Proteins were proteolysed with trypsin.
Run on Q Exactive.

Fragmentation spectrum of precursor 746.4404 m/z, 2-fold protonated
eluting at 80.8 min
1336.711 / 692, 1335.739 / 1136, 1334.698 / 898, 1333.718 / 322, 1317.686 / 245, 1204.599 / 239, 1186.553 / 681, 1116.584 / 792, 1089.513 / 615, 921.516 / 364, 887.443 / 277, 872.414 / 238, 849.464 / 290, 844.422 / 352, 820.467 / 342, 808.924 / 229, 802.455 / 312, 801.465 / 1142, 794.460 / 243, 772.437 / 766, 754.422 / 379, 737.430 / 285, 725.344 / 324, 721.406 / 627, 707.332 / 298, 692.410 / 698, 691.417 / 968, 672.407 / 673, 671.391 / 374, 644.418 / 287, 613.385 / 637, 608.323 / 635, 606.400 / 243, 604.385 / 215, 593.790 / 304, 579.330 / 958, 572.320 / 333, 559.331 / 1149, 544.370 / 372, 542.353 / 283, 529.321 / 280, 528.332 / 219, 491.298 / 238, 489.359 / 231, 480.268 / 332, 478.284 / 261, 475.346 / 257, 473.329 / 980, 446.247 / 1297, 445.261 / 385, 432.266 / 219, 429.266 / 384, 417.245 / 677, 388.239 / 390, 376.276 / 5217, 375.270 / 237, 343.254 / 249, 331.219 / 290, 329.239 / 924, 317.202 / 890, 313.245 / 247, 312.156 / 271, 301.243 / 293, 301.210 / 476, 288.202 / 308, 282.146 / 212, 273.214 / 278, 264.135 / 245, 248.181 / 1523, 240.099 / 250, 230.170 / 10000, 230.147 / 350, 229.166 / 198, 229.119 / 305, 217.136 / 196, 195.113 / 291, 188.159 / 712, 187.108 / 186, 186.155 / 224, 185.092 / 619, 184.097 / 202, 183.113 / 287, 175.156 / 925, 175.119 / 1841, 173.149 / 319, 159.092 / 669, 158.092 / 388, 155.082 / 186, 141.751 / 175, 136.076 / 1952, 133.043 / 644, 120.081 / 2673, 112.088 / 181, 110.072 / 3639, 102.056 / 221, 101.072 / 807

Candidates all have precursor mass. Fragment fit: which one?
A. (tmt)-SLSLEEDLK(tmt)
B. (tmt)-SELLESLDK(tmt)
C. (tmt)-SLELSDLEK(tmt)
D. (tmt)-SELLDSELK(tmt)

Option B: (tmt)-SELLESLDK(tmt). Matched b and y ions by option: 5 for A, 11 for B, 6 for C and 8 for D.

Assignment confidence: secure
Fragment annotation: 230.17 is intact tag | 376.28 is y1 | 446.25 is b2 | 559.33 is b3 | 801.47 is b5 | 691.42 is y4 | 579.33 is y8-H2O++ | 317.20 is b1 | 1116.58 is b8 | 672.41 is b4 | 820.47 is y5 | 802.46 is y5-H2O | 644.42 is a4 | 737.43 is precursor-H2O++ | 491.30 is y2 | 102.06 is immonium E | 604.39 is y3